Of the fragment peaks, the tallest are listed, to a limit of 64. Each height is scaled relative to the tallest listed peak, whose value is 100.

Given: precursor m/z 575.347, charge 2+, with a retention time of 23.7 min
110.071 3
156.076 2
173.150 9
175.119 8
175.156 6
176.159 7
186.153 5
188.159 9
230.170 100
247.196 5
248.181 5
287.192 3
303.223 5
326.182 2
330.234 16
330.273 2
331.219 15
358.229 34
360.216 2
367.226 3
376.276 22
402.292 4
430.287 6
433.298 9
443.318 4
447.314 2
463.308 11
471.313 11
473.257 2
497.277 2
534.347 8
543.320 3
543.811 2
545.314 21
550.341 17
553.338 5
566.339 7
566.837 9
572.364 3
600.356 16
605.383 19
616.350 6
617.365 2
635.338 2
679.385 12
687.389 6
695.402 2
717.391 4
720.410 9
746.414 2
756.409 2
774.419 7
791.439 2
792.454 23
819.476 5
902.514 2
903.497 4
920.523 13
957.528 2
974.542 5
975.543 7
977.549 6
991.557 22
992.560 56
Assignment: [TMT6plex]-TVDATGK[TMT6plex], confident, 99%
Modified residues: a TMT 6/10/11-plex tag on the N-terminus and a TMT 6/10/11-plex tag on K7
Chemical formula: C44[13C]8H90N10[15N]2O16
Calculated mass: 1148.6807 Da
Matched intensity: 41%
Cleavages seen: 6 of 6
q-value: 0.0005
Neutral mass: 1148.679 Da
Stretches of unproven order: none
Annotation:
230.17 → intact tag
303.22 → a1
331.22 → b1
376.28 → y1
402.29 → a2
430.29 → b2
433.30 → y2
534.35 → y3
545.31 → b3
566.34 → precursor-H2O++
566.84 → precursor-NH3++
605.38 → y4
616.35 → b4
720.41 → y5
756.41 → b6-H2O
774.42 → b6
819.48 → y6

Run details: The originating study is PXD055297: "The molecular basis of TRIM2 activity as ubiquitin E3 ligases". The study covers Homo sapiens and Mus musculus. Digest: trypsin. The data were collected using HCD fragmentation.